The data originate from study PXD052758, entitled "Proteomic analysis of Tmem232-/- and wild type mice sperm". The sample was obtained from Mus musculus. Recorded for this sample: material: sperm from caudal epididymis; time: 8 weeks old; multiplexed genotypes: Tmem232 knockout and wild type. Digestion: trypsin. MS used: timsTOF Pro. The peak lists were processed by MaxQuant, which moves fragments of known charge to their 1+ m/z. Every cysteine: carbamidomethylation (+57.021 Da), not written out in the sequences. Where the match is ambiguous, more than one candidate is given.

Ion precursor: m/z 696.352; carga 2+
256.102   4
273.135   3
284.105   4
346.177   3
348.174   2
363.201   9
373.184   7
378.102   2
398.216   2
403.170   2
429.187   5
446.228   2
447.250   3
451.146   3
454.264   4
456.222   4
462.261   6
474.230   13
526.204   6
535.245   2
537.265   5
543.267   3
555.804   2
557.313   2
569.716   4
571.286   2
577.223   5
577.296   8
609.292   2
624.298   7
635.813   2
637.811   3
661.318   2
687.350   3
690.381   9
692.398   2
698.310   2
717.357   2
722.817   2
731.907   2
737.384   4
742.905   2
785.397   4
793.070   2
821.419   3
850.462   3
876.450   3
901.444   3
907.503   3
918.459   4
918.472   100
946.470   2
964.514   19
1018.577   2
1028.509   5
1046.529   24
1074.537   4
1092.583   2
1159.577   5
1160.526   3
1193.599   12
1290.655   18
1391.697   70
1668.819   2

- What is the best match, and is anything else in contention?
  TPFQPMLDSSIR
ID confidence: 99%

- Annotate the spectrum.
  918.472 y8; 1391.697 parent; 1046.529 y9; 1290.655 y11; 474.230 b4; 1193.599 y10; 690.381 y6; 577.296 y5; 462.261 y4; 1028.509 y9-H2O; 456.222 b4-H2O; 687.350 parent-H2O^2; 821.419 y7; 346.177 b3; 901.444 y8-NH3; 571.286 b5

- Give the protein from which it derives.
  Tensin-1 (Tns1, E9Q0S6), residues 1260 to 1271.

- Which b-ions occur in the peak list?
  b3, b4 and b5.

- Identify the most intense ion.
  The peak at m/z 918.472 is assigned to y8, which represents the last 8 residues (PMLDSSIR), charge 1+.

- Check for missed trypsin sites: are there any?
  It has none.